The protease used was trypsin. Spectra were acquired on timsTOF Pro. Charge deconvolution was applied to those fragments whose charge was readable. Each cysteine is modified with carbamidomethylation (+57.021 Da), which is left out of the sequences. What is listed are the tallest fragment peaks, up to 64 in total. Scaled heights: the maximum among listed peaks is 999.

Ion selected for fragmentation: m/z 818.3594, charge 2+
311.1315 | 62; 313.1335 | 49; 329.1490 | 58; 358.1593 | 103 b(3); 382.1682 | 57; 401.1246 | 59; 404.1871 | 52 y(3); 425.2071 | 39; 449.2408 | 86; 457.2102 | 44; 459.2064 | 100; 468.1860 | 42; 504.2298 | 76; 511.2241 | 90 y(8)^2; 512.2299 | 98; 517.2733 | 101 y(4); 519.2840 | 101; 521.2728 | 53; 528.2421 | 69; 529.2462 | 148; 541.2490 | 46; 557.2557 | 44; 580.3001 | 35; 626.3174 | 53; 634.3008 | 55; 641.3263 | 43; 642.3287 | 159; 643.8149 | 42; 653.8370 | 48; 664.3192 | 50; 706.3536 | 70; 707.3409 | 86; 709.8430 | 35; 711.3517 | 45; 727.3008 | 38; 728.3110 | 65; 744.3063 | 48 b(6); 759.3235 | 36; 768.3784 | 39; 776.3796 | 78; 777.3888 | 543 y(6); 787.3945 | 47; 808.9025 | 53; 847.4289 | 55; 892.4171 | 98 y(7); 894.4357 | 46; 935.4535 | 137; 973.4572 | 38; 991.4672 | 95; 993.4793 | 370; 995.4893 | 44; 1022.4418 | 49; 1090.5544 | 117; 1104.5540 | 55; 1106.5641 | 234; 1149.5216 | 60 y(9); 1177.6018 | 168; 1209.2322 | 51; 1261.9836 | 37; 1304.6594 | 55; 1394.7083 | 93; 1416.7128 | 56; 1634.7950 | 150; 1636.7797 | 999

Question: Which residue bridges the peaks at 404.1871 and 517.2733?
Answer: The separation is 113.0862, consistent with leucine or isoleucine (L/I) at residue mass 113.0841.

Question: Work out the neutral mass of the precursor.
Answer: 1634.704 Da, the result of (m/z minus 1.00728) times 2.

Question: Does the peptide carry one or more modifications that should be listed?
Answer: No, there is none to report.

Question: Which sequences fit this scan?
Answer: VEEEQEDPYLNDR
How sure: almost certain, 99%

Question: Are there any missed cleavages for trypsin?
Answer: No, none.

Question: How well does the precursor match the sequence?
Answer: The calculated value is m/z 818.3603, and the resulting error is -1.1 ppm.

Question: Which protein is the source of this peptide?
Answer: Fibulin-1 (FBLN1, P23142), residues 167 to 179.